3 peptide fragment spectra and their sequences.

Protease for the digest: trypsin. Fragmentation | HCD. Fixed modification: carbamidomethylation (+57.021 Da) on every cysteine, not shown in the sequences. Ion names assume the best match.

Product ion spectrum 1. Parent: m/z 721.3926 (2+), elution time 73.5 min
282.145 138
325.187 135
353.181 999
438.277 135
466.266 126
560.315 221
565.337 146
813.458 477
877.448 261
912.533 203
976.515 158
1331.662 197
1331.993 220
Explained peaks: y6 560.315; y9 +AM(ox)V 877.448; y10 +V 976.515; b3 +(pyro)-QGL 282.145; b4 +A 353.181; b5 +L 466.266; b6 +V 565.337; y9-CH4SO 813.458; a4 325.187
Top candidate: (pyro)-QGLALVAM(ox)VGAGVTR
Reliability: very likely

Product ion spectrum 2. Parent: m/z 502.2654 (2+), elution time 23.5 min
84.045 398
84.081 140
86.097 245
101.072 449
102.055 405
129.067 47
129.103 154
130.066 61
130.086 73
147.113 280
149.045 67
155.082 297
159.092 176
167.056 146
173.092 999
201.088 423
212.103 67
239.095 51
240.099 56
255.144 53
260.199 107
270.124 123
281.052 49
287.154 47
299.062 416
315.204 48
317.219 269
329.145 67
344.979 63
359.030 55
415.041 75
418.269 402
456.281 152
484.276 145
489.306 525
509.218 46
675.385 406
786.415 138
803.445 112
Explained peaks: y1 +K 147.113; y2 +L 260.199; y3 +G 317.219; y4 +T 418.269; y5 +A 489.306; y6 +W 675.385; y7 +Q 803.445; b2 +AE 201.088; b3 +Q 329.145; y1-H2O 129.103; y1-NH3 130.086; y7-NH3 786.415; a2 173.092; immonium E-H2O 84.045; immonium K-NH3 84.081; immonium L/I 86.097; immonium Q 101.072; immonium E 102.055; immonium W 159.092
Top candidate: AEQWATGLK
Reliability: near certain

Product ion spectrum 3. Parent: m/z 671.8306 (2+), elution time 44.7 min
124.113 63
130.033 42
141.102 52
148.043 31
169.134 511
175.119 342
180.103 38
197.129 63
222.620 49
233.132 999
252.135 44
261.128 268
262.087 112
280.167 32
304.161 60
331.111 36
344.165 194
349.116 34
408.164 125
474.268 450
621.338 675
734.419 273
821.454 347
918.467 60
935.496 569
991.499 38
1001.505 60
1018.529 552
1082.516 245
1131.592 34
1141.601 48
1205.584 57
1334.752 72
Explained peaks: y1 +R 175.119; y8 935.496; b2 +M(ox)L 261.128; b3 +M(ox) 408.164; y8-NH3 918.467; y9-CH4SO 1018.529; b2-CH4SO 197.129; b3-CH4SO 344.165; a2 233.132
Top candidate: M(ox)LM(ox)ITSFTNPR
Reliability: very likely